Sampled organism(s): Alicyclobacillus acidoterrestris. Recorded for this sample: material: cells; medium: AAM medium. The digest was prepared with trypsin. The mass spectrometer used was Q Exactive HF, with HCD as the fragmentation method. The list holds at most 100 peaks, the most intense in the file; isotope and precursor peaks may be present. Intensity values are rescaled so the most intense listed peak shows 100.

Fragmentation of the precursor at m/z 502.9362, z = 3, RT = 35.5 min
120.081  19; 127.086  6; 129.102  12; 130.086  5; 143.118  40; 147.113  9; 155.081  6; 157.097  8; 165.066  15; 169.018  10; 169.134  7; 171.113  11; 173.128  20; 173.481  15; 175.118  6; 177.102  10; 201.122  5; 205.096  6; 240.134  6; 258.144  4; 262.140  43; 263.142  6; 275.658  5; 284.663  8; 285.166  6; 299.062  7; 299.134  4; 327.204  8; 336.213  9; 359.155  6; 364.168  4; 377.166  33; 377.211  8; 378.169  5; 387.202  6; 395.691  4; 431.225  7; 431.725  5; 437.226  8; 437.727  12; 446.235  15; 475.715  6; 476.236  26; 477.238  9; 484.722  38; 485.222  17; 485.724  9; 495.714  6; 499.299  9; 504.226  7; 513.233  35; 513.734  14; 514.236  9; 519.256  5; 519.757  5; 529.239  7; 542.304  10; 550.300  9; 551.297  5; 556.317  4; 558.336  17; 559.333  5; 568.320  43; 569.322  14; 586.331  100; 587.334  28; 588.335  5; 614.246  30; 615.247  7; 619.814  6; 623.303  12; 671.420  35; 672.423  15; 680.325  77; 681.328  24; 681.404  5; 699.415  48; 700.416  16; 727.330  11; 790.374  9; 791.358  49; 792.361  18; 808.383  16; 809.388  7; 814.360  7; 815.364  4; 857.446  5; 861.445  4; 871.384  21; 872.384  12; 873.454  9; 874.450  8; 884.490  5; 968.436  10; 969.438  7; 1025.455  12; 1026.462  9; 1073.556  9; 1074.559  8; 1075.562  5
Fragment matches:
mz,ion
147.113,y1
262.140,y2
377.166,y3
476.236,y4
623.303,y5
680.325,y6
808.383,y7
499.299,b4
586.331,b5
699.415,b6
884.490,b8
129.102,y1-H2O
130.086,y1-NH3
359.155,y3-H2O
790.374,y7-H2O
791.358,y7-NH3
395.691,y7-H2O++
568.320,b5-H2O
284.663,b5-H2O++
681.404,b6-H2O
558.336,a5
671.420,a6
173.128,internal SI-CO
177.102,internal GF-CO
201.122,internal SI
205.096,internal GF
120.081,immonium F
263.142,y2 M+1
285.166,b5-H2O++ M+1
378.169,y3 M+1
477.238,y4 M+1
569.322,b5-H2O M+1
587.334,b5 M+1
588.335,b5 M+2
672.423,a6 M+1
681.328,y6 M+1
700.416,b6 M+1
792.361,y7-NH3 M+1
809.388,y7 M+1
Likeliest peptide: QRLTSIQGFVDDK - very strong, 99%
Mods: none
Chemical formula: C65H107N19O22
Calculated monoisotopic mass: 1505.7838 Da
Precursor error: +2.0 ppm
Backbone bonds with an ion: 9 of 12
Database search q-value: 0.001
Protein match: DUF262 domain-containing protein (K1I37_01985, T0BUJ6)
Residues: 71-83
Taxon: Alicyclobacillus acidoterrestris
Precursor neutral mass: 1505.787 Da